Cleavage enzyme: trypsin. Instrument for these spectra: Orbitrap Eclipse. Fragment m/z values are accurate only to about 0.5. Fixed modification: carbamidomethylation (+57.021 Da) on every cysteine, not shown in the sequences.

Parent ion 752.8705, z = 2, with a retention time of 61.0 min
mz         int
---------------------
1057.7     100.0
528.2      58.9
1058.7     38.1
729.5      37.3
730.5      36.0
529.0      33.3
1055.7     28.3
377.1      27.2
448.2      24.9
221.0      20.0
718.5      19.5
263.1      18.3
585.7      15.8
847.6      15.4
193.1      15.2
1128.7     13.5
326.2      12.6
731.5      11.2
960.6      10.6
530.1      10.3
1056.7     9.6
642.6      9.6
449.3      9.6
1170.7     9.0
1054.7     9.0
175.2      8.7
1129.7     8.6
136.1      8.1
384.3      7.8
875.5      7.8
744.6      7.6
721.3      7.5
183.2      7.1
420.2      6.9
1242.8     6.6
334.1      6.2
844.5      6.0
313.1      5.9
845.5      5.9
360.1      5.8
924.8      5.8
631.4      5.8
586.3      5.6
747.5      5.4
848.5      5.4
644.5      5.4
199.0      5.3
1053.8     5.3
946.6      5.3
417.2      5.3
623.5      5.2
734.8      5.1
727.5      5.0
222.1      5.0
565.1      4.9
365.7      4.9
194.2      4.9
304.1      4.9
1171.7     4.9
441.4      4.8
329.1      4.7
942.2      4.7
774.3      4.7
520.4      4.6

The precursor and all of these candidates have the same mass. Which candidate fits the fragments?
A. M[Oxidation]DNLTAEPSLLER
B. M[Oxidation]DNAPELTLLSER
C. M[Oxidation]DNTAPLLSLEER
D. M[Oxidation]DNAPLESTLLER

Result: D, M[Oxidation]DNAPLESTLLER.

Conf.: 0.99
Assignments:
1057.7  y(9)
528.2  b(5)-NH3
1058.7  y(9) iso1
377.1  b(3)
448.2  b(4)
718.5  y(6)
263.1  b(2)
847.6  y(7)
1128.7  y(10)
960.6  y(8)
449.3  b(4) iso1
175.2  y(1)
1129.7  y(10) iso1
420.2  a(4)
1242.8  y(11)
360.1  b(3)-NH3
631.4  y(5)
848.5  y(7) iso1
417.2  y(3)
565.1  y(10)²⁺
304.1  y(2)
520.4  y(9)-H2O²⁺